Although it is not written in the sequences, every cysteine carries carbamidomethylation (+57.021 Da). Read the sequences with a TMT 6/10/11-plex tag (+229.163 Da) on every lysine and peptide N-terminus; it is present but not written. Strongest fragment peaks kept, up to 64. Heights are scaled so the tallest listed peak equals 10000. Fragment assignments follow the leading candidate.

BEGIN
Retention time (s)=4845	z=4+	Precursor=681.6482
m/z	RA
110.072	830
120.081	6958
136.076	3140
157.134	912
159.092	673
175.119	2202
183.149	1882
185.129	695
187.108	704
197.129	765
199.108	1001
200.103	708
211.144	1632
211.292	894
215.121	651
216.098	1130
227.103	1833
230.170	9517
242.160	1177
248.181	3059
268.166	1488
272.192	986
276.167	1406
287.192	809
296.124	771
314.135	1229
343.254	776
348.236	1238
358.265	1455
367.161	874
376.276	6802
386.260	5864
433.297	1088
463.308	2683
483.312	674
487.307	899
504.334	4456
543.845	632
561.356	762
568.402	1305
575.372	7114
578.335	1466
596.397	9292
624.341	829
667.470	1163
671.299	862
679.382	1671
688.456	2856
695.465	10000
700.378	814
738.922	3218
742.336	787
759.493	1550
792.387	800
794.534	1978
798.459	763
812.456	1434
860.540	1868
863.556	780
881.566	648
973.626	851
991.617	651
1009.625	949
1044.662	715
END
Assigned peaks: 695.465 (b5) | 230.170 (intact tag) | 596.397 (b4) | 575.372 (y3) | 376.276 (y1) | 386.260 (b2) | 504.334 (y2) | 688.456 (y4) | 794.534 (b6) | 183.149 (PI-CO internal) | 860.540 (y6) | 227.103 (PE internal) | 211.144 (PI internal) | 759.493 (y5) | 358.265 (a2) | 568.402 (a4) | 314.135 (PES internal) | 667.470 (a5) | 216.098 (SQ internal) | 199.108 (PE-CO internal) | 1009.625 (b8) | 157.134 (AL-CO internal) | 973.626 (y7) | 287.192 (b1) | 863.556 (b7-H2O) | 296.124 (PES-H2O internal) | 197.129 (VP internal) | 1044.662 (y8) | 200.103 (AQ internal) | 187.108 (VS internal) | 185.129 (AL internal) | 483.312 (b3) | 991.617 (b8-H2O) | 881.566 (b7)
Peptide call: GVPIVVSQPESASAQALTAIAQK 0.99
Calculated monoisotopic mass: 2722.5635 Da
Precursor mass error: +0.1 ppm
Explained intensity: 65%
Bond coverage: 16 of 22
Protein match: Iron-sulfur cluster carrier protein (Synpcc7942_1105, Q31P84)
Position in protein: 321-343
Residues whose order the peaks leave open: P9-Q15

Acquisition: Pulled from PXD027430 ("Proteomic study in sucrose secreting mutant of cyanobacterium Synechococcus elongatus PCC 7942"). The sample was obtained from Synechococcus elongatus PCC 7942 = FACHB-805. Sample details: strain: PCC 7942. The sample was digested using trypsin. Acquired on Q Exactive HF.